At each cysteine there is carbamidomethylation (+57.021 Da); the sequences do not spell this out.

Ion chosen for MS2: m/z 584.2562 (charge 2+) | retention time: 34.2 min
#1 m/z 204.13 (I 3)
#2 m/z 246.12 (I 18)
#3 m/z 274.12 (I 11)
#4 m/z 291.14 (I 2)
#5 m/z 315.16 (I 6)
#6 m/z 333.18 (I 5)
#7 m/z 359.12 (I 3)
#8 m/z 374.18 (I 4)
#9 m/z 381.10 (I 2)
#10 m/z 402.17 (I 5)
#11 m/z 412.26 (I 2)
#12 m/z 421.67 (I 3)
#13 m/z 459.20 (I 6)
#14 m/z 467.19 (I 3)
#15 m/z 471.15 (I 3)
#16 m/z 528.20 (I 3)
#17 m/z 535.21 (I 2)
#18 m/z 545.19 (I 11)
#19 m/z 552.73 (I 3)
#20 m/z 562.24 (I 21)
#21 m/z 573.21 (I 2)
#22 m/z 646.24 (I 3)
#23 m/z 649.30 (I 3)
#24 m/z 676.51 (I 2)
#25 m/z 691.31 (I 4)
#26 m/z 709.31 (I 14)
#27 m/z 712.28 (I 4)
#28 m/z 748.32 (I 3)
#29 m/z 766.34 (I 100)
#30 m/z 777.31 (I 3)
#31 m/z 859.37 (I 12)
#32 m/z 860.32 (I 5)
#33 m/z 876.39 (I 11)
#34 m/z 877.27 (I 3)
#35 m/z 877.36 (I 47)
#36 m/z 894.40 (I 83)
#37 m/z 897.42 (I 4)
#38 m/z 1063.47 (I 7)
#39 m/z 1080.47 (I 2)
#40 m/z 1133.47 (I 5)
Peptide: SWQGFNDEGK 0.99
Elemental formula: C51H70N14O18; Matched intensity: 80%; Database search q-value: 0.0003; Protein's organism: Flavobacterium johnsoniae; Neutral mass: 1166.498 Da; Specificity: one end was not made by the enzyme
Labelled peaks:
| m/z | ion |
|---|---|
| 766.34 | y7 |
| 894.40 | y8 |
| 877.36 | y8-17 |
| 562.24 | y5 |
| 246.12 | a2 |
| 709.31 | y6 |
| 876.39 | y8-18 |
| 274.12 | b2 |
| 315.16 | y3-18 |
| 459.20 | b4 |
| 402.17 | b3 |
| 333.18 | y3 |
| 691.31 | y6-18 |
| 374.18 | a3 |
| 748.32 | y7-18 |
| 359.12 | int NDE |
| 204.13 | y2 |
| 1080.47 | y9 |

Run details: The sample comes from Flavobacterium johnsoniae. Digested with trypsin. Measurements were performed with timsTOF Pro as the instrument.